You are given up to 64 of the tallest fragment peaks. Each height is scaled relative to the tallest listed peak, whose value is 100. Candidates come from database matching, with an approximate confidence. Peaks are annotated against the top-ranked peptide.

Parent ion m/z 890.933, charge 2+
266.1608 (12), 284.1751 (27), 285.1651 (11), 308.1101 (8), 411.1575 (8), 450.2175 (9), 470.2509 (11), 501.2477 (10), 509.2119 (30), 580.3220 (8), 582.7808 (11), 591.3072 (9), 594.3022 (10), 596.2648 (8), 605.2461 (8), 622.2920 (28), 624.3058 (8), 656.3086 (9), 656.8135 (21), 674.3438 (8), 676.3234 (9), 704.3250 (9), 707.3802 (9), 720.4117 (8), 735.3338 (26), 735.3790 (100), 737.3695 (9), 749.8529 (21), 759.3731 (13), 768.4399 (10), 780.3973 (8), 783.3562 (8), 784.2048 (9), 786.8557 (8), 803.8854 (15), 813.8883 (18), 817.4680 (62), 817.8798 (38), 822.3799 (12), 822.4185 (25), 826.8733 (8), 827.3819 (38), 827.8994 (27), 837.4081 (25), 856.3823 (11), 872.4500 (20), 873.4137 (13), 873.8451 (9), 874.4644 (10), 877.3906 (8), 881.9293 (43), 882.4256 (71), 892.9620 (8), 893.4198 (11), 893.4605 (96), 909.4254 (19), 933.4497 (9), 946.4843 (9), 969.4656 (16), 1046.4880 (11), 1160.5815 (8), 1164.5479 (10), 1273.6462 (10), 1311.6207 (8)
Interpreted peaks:
* 284.1751 = y2
* 470.2509 = y3
* 780.3973 = y5
* 909.4254 = y6
* 1046.4880 = y7
* 509.2119 = b4
* 622.2920 = b5
* 735.3790 = b6
* 872.4500 = b7
* 501.2477 = b8^2+
* 1164.5479 = b9
* 582.7808 = b9^2+
* 1311.6207 = b10
* 656.3086 = b10^2+
* 817.8798 = b12^2+
* 266.1608 = y2-H2O
* 749.8529 = y11-NH3^2+
* 813.8883 = y12-NH3^2+
* 594.3022 = a5
* 881.9293 = prec-H2O^2+
* 882.4256 = prec-NH3^2+
Best candidate: HQNEIIHEYFWHK (almost certain)
Modifications: none
Matched intensity: 44%
Cleavages seen: 9 of 12
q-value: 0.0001
Neutral mass: 1779.851 Da

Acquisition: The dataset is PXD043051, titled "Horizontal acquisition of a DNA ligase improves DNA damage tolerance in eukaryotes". The sample is from Adineta vaga. Experimental condition: material: whole animal soluble protein extract. For digestion, trypsin was used. The measurements were made on timsTOF Pro.